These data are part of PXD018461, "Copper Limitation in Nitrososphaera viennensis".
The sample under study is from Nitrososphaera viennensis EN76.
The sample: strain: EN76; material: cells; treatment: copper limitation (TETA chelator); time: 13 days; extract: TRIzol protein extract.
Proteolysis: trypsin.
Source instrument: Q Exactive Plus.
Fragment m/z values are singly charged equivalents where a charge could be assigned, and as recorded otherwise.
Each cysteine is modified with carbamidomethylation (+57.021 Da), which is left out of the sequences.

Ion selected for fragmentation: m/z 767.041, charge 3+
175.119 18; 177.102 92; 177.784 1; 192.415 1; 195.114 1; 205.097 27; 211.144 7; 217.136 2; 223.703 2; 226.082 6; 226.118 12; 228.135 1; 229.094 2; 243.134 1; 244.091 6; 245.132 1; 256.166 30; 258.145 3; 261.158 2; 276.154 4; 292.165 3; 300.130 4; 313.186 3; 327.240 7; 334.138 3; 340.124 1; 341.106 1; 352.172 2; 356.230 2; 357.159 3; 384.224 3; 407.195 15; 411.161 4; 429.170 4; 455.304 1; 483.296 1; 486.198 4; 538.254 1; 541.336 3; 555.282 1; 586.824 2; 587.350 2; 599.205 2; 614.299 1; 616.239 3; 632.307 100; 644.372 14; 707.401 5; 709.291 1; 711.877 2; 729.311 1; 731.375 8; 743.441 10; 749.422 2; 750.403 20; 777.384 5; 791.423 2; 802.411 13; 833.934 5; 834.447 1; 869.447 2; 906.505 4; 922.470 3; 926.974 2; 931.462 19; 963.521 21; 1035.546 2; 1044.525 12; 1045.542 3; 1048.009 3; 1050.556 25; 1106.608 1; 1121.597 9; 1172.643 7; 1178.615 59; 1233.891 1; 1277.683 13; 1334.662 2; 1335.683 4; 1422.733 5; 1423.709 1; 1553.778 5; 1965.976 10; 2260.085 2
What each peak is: [(276.154, "y2 +EK"), (407.195, "y3 +M"), (632.307, "y5 +PQ"), (731.375, "y6 +V"), (802.411, "y7 +A"), (931.462, "y8 +E"), (1044.525, "y9 +I"), (1172.643, "y10 +K"), (586.824, "y10++"), (1335.683, "y11 +Y"), (1422.733, "y12 +S"), (711.877, "y12++"), (1553.778, "y13 +M"), (777.384, "y13++"), (833.934, "y14++ +L"), (869.447, "y15++ +A"), (1965.976, "y17 +NN"), (1048.009, "y18++ +E"), (205.097, "b2 +GF"), (334.138, "b3 +E"), (258.145, "y2-H2O"), (614.299, "y5-H2O"), (616.239, "b6-NH3"), (729.311, "b7-NH3"), (177.102, "a2"), (217.136, "int LM-CO"), (226.082, "int EN-H2O"), (226.118, "int PQ"), (229.094, "int NN"), (243.134, "int IE"), (244.091, "int EN"), (245.132, "int LM"), (292.165, "int YK"), (300.130, "int NNA"), (357.159, "int PQM"), (429.170, "int ENNA"), (486.198, "int PQME")]
Best hit: GFENNALMSYKIEAVPQMEK
Conf.: 99%
Modified residues: none | Formula: C101H159N25O32S2 | Monoisotopic mass: 2298.1024 Da | Share of listed intensity explained: 57% | Bonds covered: 15 of 19 | Protein match: Uncharacterized protein (NVIE_001500, A0A060HFG1) | Species: Nitrososphaera viennensis | Observed mass: 2298.101 Da